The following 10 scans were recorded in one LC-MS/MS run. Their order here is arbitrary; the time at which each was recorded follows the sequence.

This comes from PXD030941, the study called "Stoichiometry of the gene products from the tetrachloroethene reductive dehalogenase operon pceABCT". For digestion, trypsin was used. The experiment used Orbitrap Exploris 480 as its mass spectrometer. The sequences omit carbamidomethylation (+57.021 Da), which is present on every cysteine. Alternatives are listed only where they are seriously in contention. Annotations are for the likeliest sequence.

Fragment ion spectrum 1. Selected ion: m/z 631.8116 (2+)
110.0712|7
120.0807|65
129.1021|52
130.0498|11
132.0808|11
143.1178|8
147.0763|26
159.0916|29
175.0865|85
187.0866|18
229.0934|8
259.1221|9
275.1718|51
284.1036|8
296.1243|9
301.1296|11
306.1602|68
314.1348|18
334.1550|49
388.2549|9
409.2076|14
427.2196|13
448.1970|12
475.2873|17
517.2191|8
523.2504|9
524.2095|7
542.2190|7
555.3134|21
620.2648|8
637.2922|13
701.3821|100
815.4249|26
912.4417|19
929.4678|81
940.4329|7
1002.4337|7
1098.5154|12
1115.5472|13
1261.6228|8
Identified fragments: 147.0763 y1 +Q, 275.1718 y2 +K, 388.2549 y3 +I, 475.2873 y4 +S, 701.3821 y6 +PE, 815.4249 y7 +N, 929.4678 y8 +N, 1115.5472 y9 +W, 334.1550 b2 +FW, 448.1970 b3 +N, 130.0498 y1-NH3, 912.4417 y8-NH3, 306.1602 a2, 229.0934 internal NN, 296.1243 internal PES-H2O, 301.1296 internal WN, 314.1348 internal PES, 427.2196 internal PESI, 555.3134 internal PESIK, 120.0807 F immonium, 159.0916 W immonium
Leading candidate: FWNNPESIKQ (confidence 0.99)
Recorded at 52.6 min

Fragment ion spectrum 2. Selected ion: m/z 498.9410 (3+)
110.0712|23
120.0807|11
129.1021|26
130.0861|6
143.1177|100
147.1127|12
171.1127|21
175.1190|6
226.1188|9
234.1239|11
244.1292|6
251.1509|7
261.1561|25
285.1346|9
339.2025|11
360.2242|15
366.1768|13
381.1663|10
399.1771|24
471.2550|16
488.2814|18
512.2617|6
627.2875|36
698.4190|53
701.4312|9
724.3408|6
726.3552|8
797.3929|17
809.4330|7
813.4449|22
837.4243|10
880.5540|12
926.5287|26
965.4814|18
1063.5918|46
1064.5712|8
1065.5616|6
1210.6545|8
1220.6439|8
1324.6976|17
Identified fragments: 147.1127 y1 +K, 261.1561 y2 +N, 360.2242 y3 +V, 488.2814 y4 +Q, 698.4190 y6 +PI, 813.4449 y7 +D, 926.5287 y8 +L, 1063.5918 y9 +H, 1210.6545 y10 +F, 1324.6976 y11 +N, 171.1127 b2 +AV, 797.3929 b7, 129.1021 y1-H2O, 130.0861 y1-NH3, 244.1292 y2-NH3, 471.2550 y4-NH3, 143.1177 a2, 251.1509 internal HL, 285.1346 internal FH, 339.2025 internal PIQ, 366.1768 internal HLD, 399.1771 internal NFH, 512.2617 internal NFHL, 110.0712 H immonium, 120.0807 F immonium
Leading candidate: AVNFHLDPIQVNK (confidence 0.99)
Recorded at 58.1 min

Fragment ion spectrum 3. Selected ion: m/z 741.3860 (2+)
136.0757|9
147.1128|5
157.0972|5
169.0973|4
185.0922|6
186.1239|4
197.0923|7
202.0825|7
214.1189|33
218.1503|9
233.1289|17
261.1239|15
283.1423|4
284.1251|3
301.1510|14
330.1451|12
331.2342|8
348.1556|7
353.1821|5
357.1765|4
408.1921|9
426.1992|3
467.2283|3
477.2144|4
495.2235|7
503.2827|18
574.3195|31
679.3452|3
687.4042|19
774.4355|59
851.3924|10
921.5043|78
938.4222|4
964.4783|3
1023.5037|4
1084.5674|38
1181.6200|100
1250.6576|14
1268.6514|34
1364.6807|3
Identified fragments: 147.1128 y1 +K, 218.1503 y2 +A, 331.2342 y3 +I, 503.2827 y5 +GD, 574.3195 y6 +A, 687.4042 y7 +I, 774.4355 y8 +S, 921.5043 y9 +F, 1084.5674 y10 +Y, 1181.6200 y11 +P, 1268.6514 y12 +S, 214.1189 b2 +VN, 301.1510 b3 +S, 1364.6807 y13-H2O, 197.0923 b2-NH3, 283.1423 b3-H2O, 284.1251 b3-NH3, 186.1239 a2, 157.0972 internal SP-CO, 185.0922 internal SP, 202.0825 internal NS, 233.1289 internal PY-CO, 261.1239 internal PY, 330.1451 internal SPY-H2O, 348.1556 internal SPY, 357.1765 internal IAGD, 408.1921 internal PYF, 495.2235 internal SPYF, 679.3452 internal PYFSIA, 136.0757 Y immonium
Leading candidate: VNSPYFSIAGDIAK (confidence 0.99)
Recorded at 63.9 min

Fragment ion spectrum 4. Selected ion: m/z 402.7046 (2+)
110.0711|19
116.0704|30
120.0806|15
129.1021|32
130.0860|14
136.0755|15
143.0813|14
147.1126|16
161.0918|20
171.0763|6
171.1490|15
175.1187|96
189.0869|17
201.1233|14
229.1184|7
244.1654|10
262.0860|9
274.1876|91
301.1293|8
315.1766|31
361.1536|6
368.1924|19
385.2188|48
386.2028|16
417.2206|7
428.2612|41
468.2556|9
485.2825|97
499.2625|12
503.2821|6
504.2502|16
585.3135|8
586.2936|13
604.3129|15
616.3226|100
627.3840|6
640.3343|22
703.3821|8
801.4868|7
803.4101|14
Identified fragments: 175.1187 y1 +R, 274.1876 y2 +V, 428.2612 y4 +PG, 485.2825 y5 +G, 616.3226 y6 +M, 189.0869 b2 +ST, 468.2556 y5-NH3, 171.0763 b2-H2O, 161.0918 a2
Leading candidate: STMGPGVR (confidence 0.99)
Recorded at 36.0 min

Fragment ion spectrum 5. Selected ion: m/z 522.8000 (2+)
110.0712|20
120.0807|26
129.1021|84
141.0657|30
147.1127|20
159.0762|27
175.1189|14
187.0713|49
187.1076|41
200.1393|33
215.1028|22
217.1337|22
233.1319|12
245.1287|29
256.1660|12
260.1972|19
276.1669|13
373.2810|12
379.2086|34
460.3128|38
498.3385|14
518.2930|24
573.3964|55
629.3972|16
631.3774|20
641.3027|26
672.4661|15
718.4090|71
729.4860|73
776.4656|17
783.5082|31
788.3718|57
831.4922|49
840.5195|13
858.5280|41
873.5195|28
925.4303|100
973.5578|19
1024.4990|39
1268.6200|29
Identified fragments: 147.1127 y1 +K, 260.1972 y2 +L, 373.2810 y3 +L, 460.3128 y4 +S, 573.3964 y5 +L, 672.4661 y6 +V, 729.4860 y7 +G, 858.5280 y8 +E, 973.5578 y9 +D, 187.0713 b2 +AD, 129.1021 y1-H2O, 840.5195 y8-H2O, 159.0762 a2
Leading candidate: ADEGVLSLLK (confidence 0.99)
Recorded at 66.1 min

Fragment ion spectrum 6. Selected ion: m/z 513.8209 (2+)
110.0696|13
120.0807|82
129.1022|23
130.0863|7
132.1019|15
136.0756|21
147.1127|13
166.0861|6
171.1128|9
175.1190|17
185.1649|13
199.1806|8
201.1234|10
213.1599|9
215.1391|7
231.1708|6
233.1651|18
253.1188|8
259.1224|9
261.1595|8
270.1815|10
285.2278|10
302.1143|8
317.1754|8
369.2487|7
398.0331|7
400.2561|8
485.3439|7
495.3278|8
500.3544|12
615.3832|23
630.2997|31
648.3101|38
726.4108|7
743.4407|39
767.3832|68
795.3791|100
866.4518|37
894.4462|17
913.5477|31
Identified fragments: 175.1190 y1 +R, 500.3544 y4 +LIV, 615.3832 y5 +N[Deamidated], 743.4407 y6 +Q, 913.5477 y8 +GI, 171.1128 b2 +LG, 726.4108 y6-NH3
Leading candidate: LGIQN[Deamidated]LIVR (confidence 0.99)
Recorded at 67.0 min

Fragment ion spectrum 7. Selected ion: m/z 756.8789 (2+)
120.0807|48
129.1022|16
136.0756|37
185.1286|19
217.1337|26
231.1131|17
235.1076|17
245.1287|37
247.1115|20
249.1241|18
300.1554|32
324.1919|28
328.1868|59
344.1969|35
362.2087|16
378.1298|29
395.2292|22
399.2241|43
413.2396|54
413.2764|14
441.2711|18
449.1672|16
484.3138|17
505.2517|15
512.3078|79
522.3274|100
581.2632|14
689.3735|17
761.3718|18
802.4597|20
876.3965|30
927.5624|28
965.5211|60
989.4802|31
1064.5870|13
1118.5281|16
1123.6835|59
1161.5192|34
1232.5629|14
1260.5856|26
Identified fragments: 505.2517 y4, 689.3735 y6 +AI, 802.4597 y7 +L, 965.5211 y8 +Y, 1064.5870 y9 +V, 378.1298 b3 +DFD, 449.1672 b4 +A, 235.1076 a2, 120.0807 F immonium, 136.0756 Y immonium
Leading candidate: DFDAVYLAIGSWR (confidence 0.99)
Recorded at 75.6 min

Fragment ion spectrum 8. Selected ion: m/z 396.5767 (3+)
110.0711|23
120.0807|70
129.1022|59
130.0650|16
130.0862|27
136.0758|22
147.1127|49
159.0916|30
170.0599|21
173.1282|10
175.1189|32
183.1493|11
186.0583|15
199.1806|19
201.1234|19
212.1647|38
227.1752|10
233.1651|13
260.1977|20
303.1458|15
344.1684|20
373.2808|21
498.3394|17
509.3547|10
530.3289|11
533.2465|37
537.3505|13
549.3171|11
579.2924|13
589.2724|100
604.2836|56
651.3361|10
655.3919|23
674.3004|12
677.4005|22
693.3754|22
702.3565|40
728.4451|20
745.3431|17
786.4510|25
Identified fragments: 147.1127 y1 +K, 260.1977 y2 +I, 373.2808 y3 +L, 589.2724 b5, 702.3565 b6 +L, 129.1022 y1-H2O, 130.0862 y1-NH3, 303.1458 b2-NH3, 136.0758 Y immonium
Leading candidate: YRPGDLILIK (confidence 0.99)
Recorded at 58.8 min

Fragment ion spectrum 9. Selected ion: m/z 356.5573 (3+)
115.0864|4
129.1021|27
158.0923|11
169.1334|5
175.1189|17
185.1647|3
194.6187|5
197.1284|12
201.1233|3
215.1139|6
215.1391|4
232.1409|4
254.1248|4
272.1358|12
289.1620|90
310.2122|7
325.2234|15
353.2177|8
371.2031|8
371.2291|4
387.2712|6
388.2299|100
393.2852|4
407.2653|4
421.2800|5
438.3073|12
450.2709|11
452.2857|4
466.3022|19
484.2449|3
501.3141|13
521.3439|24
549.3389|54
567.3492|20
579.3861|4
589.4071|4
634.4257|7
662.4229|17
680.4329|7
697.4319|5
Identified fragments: 175.1189 y1 +R, 232.1409 y2 +G, 289.1620 y3 +G, 388.2299 y4 +V, 194.6187 y4(2+), 501.3141 y5 +I, 697.4319 y7 +PV, 371.2291 b3 +EIK, 567.3492 b5 +PV, 680.4329 b6 +I, 158.0923 y1-NH3, 215.1139 y2-NH3, 272.1358 y3-NH3, 371.2031 y4-NH3, 353.2177 b3-H2O, 450.2709 b4-H2O, 549.3389 b5-H2O, 662.4229 b6-H2O, 215.1391 a2, 169.1334 internal PV-CO, 197.1284 internal PV, 310.2122 internal PVI, 325.2234 internal KPV, 438.3073 internal IKPV, 466.3022 internal PVIVG
Leading candidate: EIKPVIVGGR (confidence 0.99)
Recorded at 47.1 min

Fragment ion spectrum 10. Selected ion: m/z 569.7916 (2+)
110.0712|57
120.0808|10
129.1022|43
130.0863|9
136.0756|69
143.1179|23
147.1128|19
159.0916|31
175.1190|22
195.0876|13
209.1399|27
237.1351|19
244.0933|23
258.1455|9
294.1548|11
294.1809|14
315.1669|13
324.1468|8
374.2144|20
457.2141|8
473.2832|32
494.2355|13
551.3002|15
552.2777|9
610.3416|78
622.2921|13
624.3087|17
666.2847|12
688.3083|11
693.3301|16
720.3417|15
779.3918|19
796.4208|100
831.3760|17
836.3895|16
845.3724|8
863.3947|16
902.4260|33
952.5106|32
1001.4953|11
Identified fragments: 175.1190 y1 +R, 374.2144 y3 +AQ, 473.2832 y4 +V, 610.3416 y5 +H, 796.4208 y6 +W, 952.5106 y8 +GV, 244.0933 b3 +GEG, 779.3918 y6-NH3, 209.1399 internal HV-CO, 237.1351 internal HV, 324.1468 internal WH, 110.0712 H immonium, 159.0916 W immonium
Leading candidate: GEGVWHVAQR (confidence 0.99)
Recorded at 44.6 min